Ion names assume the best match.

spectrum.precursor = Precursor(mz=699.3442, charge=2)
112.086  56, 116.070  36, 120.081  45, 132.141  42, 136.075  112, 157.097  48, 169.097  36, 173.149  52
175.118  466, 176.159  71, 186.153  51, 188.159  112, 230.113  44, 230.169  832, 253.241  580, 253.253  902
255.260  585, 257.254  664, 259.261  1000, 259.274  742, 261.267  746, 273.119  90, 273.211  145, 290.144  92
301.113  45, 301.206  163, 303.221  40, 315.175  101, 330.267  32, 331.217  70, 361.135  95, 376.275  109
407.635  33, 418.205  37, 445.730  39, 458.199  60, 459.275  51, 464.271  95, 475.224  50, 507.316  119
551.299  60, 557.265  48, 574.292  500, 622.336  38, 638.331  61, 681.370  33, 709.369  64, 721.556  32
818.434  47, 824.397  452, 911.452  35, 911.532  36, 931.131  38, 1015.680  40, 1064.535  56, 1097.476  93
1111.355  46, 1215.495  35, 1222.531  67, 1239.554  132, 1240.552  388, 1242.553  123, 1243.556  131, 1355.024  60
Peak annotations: 175.118 y1, 290.144 y2, 418.205 y4, 475.224 y5, 574.292 y6, 1097.476 y11, 301.206 b1, 464.271 b2, 551.299 b3, 638.331 b4, 709.369 b5, 824.397 b6, 273.119 y2-NH3, 458.199 y5-NH3, 557.265 y6-NH3, 273.211 a1, 681.370 a5, 301.113 int GGAD, 361.135 int SSAD, 112.086 imm(R-NH3), 136.075 imm(Y), 230.169 cleaved tag
Candidate peptides:
  (tmt)-AYSSADVGGADR 99%
PTMs: a TMT 6/10/11-plex tag on the N-terminus; Error: -3.4 ppm; Bonds covered: 10 of 11; Protein: Cilia- and flagella-associated protein 91 (MGAL_10B051576, A0A8B6EW69); Position in protein: 115-126; Neutral mass: 1396.674 Da; Stretches of unproven order: G9-A10

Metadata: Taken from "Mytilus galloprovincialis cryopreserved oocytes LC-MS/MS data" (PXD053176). The biological source of the sample is Mytilus galloprovincialis. The sample: material: oocytes; multiplexed conditions: seawater control, DMSO 1.5 M, ethylene glycol 1.5 M, each cryoprotectant with flash freezing or monitored slow freezing; fraction: 1. Proteolysis: trypsin. Source instrument: LTQ Orbitrap Elite.